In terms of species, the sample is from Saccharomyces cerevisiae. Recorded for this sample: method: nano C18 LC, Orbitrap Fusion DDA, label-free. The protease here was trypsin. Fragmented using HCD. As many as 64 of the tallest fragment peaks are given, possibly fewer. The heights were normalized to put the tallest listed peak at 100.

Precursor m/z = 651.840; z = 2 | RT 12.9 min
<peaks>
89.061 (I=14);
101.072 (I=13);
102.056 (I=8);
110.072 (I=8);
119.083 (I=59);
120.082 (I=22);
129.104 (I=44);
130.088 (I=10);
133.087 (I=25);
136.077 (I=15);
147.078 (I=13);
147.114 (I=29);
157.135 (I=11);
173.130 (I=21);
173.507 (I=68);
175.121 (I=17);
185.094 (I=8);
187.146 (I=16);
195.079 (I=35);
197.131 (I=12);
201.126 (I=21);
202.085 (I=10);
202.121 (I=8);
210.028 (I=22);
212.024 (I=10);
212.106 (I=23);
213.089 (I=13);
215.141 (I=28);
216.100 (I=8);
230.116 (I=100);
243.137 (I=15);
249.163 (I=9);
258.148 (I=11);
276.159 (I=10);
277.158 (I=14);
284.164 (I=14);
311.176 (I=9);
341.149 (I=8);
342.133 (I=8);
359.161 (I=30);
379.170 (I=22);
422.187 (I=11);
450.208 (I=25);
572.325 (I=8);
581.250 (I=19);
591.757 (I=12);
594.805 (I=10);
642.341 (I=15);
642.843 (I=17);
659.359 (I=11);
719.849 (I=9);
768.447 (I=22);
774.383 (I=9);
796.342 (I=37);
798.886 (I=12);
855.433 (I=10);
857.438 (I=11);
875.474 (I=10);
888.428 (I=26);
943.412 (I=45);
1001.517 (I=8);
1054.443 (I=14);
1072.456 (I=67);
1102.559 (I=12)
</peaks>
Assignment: ISTLNDAVEQGR [0.90]
Elemental formula: C53H91N17O21
Explained intensity: 14%
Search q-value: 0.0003
Measured neutral mass: 1301.665 Da
Termini: one end was not made by the enzyme
Fragment matches:
mz,ion
101.072,Q immonium
102.056,E immonium
173.130,a2
175.121,y1
201.126,b2
284.164,b3-H2O
642.843,prec-H2O(2+)
659.359,y6
774.383,y7
888.428,y8
1001.517,y9
1102.559,y10